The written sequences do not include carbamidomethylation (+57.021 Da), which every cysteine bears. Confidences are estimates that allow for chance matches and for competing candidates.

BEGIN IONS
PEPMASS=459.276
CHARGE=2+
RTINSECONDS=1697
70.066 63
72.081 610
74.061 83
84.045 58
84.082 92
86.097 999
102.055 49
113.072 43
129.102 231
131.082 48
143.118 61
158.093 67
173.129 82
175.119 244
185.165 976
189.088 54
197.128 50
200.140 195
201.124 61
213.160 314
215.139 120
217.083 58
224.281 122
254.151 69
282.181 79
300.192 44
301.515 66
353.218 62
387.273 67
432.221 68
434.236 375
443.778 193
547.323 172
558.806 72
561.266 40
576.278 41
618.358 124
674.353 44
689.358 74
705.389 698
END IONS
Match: VLSAIGTTR
Confidence in the match: 0.99
Modified residues: none
Molecular formula: C39H72N12O13
Monoisotopic mass: 916.5342 Da
Matched intensity: 72%
Backbone bonds with an ion: 5 of 8
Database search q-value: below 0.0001
Order not fixed by the main ion series: V1-L2, G6-T8
Fragment annotation: 175.119 [y1], 434.236 [y4], 547.323 [y5], 618.358 [y6], 705.389 [y7], 213.160 [b2], 300.192 [b3], 158.093 [y1-NH3], 282.181 [b3-H2O], 353.218 [b4-H2O], 185.165 [a2], 173.129 [internal LS-CO], 201.124 [internal LS], 72.081 [imm. V], 74.061 [imm. T], 86.097 [imm. L/I]

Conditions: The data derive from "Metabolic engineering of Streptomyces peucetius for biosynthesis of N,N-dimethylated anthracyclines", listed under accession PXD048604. This one is from Streptomyces peucetius subsp. caesius. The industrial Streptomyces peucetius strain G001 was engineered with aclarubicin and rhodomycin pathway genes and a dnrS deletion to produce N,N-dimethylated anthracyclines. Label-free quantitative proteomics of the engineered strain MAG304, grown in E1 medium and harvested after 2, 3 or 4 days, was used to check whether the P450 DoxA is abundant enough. Digestion: trypsin. The mass spectrometer used was Q Exactive HF, with HCD as the fragmentation method.